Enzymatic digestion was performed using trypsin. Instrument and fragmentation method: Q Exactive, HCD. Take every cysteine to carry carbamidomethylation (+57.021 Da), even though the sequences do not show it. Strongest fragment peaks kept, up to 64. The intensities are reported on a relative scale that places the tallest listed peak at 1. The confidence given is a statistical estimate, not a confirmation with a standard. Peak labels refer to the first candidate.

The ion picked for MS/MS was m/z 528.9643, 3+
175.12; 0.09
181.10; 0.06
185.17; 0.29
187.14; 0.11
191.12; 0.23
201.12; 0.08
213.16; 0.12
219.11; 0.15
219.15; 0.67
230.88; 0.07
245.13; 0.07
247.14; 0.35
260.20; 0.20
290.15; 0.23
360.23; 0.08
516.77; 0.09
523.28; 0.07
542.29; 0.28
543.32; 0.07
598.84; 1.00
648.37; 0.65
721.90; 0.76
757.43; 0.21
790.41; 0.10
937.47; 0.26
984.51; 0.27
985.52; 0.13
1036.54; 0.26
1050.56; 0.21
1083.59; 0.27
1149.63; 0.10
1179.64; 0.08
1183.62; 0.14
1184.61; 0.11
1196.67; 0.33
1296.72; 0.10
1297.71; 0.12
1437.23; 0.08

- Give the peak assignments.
  260.20 (y(2)), 984.51 (y(7)), 1083.59 (y(8)), 542.29 (y(8)(2+)), 1196.67 (y(9)), 598.84 (y(9)(2+)), 648.37 (y(10)(2+)), 721.90 (y(11)(2+)), 757.43 (y(12)(2+)), 290.15 (b(3)), 1179.64 (y(9)-17), 516.77 (b(9)-17(2+)), 185.17 (VI-28 internal), 191.12 (AF-28 internal), 213.16 (VI internal), 219.11 (AF internal), 219.15 (FV-28 internal), 247.14 (FV internal), 360.23 (FVI internal)

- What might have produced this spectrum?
  AAFVIVYREEFLK
Confidence in the match: firm, 99%

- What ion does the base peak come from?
  Assignment for m/z 598.84: y(9)(2+), i.e. the last 9 residues (IVYREEFLK), charge 2+.

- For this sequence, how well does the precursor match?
  Error -0.1 ppm vs. calculated m/z 528.9643.

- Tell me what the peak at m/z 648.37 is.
  m/z 648.37 is identified as y(10)(2+), representing the last 10 residues (VIVYREEFLK), charge 2+.